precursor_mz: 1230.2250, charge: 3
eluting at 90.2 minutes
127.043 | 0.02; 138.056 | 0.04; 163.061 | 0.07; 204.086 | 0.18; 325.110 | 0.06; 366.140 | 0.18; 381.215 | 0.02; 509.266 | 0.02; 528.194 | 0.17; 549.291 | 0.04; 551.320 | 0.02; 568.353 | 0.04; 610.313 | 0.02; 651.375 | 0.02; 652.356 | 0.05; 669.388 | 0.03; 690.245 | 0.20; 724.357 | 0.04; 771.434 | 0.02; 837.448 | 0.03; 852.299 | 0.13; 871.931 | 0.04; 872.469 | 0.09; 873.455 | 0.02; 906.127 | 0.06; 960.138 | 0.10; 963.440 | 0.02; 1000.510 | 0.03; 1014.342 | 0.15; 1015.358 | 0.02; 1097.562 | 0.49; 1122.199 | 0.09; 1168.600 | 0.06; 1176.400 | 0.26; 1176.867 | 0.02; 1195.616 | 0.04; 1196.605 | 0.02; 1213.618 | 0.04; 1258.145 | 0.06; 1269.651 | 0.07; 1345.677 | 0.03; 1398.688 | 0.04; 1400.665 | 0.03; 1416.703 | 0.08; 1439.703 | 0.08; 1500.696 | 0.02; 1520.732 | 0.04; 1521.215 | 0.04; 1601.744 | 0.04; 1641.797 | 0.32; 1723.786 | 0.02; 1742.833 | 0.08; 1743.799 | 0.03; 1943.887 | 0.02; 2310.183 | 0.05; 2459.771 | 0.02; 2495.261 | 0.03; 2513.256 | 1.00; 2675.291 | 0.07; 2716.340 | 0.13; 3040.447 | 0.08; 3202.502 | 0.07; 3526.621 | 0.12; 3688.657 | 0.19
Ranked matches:
* VAVAN[Glycan:HexNAc2Hex6]ITPGSMTAPYLNTQSFK | probable, 90%
Chemical formula: C155H250N28O72S | Theoretical neutral mass: 3687.6483 Da | Precursor mass error: +1.3 ppm | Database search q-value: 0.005
Fragment matches: 138.056 ox HexNAc fragment | 204.086 ox HexNAc | 366.140 ox HexHexNAc | 381.215 y3 | 509.266 y4 | 528.194 ox Hex2HexNAc | 549.291 y9(2+) | 551.320 b6-NH3 | 568.353 b6 | 610.313 y5 | 651.375 b7-H2O | 652.356 b7-NH3 | 669.388 b7 | 724.357 y6 | 837.448 y7 | 871.931 y16(2+) | 906.127 Y2(3+) | 960.138 Y3(3+) | 1000.510 y8 | 1097.562 y9 | 1168.600 y10 | 1195.616 b13-H2O | 1196.605 b13-NH3 | 1213.618 b13 | 1269.651 y11 | 1400.665 y12 | 1439.703 Y3(2+) | 1520.732 Y4(2+) | 1601.744 Y5(2+) | 1641.797 y15 | 1742.833 y16 | 2310.183 Y0 | 2513.256 Y1 | 2716.340 Y2 | 3040.447 Y4 | 3202.502 Y5 | 3688.657 p

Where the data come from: Recorded for this sample: organism: Hordeum vulgare; strain: Golden Promise; material: embryo; extract: phosphopeptide enrichment (HAMMOC, titania). Digestion enzyme: trypsin. Acquired on TripleTOF 5600.